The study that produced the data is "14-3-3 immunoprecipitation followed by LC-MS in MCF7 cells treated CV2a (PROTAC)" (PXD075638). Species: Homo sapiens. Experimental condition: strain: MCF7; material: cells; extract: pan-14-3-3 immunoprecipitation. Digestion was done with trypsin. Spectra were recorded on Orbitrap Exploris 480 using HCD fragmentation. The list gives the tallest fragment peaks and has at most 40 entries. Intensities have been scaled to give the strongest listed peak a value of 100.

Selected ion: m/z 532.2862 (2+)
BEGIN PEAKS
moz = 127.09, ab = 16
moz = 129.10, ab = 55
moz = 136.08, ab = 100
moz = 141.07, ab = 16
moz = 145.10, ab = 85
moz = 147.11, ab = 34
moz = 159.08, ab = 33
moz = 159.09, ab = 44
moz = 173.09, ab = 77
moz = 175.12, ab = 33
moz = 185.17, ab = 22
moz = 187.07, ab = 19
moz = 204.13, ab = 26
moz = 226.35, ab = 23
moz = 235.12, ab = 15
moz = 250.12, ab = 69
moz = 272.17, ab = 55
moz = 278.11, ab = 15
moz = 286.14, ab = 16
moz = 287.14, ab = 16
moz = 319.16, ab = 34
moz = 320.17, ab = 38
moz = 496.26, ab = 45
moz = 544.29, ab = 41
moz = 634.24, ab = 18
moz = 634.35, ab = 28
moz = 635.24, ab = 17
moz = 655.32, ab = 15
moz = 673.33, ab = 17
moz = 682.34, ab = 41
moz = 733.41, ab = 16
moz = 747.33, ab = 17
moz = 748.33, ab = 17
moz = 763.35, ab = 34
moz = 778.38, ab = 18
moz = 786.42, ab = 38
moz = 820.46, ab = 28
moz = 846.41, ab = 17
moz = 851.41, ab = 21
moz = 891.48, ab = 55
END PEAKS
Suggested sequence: TAASVIDTASK
Confidence in the match: 70%
Lower-ranked matches: nothing close
Observed mass: 1062.558 Da
Fragment assignments:
y1-H2O: 129.10
a2: 145.10
y1: 147.11
b2: 173.09
y6: 634.35
y7: 733.41
y9: 891.48